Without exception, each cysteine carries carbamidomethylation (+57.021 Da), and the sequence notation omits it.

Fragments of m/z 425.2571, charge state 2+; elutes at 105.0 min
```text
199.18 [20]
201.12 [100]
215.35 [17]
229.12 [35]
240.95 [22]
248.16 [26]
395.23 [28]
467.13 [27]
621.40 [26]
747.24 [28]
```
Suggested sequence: VELIFTK
Est. probability: 75%
Also possible: VEIIFTK, probability 20%
What each peak is, assuming the first: {"y2 +TK": 248.16, "y3 +F": 395.23, "y5 +LI": 621.40, "b2 +VE": 229.12, "a2": 201.12}

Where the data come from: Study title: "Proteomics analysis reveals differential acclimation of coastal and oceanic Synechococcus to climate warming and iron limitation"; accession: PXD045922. The sample: organism: Synechococcus sp; material: cells; medium: Aquil synthetic seawater. The digestion used trypsin. The experiment used Q Exactive as its mass spectrometer.